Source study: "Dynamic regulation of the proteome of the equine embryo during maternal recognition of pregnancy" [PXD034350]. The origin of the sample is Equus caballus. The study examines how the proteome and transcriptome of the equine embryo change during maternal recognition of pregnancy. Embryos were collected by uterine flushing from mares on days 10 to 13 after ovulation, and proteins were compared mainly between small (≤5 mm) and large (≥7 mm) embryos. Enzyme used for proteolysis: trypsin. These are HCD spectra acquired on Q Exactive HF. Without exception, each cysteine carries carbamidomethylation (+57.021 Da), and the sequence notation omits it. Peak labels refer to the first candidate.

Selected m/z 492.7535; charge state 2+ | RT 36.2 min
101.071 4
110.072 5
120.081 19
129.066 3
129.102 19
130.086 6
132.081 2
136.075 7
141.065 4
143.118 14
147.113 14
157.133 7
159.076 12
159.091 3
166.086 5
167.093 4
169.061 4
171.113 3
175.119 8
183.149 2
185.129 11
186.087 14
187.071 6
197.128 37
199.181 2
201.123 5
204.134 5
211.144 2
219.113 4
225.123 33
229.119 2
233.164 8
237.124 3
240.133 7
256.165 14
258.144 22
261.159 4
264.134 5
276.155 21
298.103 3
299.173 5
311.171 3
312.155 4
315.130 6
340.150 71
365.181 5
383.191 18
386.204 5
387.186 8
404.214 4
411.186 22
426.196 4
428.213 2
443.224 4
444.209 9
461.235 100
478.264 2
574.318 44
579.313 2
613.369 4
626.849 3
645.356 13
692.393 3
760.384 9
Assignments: 461.235: y4; 340.150: b3; 574.318: y5; 197.128: a2; 225.123: b2; 411.186: b4; 258.144: y2-H2O; 276.155: y2; 129.102: y1-H2O; 383.191: a4; 143.118: int LG-CO; 186.087: int GQ; 147.113: y1; 645.356: y6; 159.076: int DA-CO; 185.129: int AL; 760.384: y7; 444.209: y4-NH3; 387.186: y3-NH3; 157.133: int AL-CO; 315.130: int GQE; 130.086: y1-NH3; 187.071: int DA; 299.173: int LGQ; 386.204: y3-H2O; 201.123: int LD-CO; 101.071: imm Q; 312.155: a3; 443.224: y4-H2O; 404.214: y3; 171.113: int LG; 229.119: int LD; 428.213: int LGQE
Interpretation: [Gln->pyro-Glu]-QLDALGQEK [99%]
Modified residues: cyclisation to pyroglutamate on the N-terminus; Elemental formula: C42H69N11O16; Theoretical neutral mass: 983.4924 Da; Explained intensity: 79%; Cleavages seen: 7 of 8; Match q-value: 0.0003; Taxon: Equus caballus; Residues whose order the peaks leave open: Q1-L2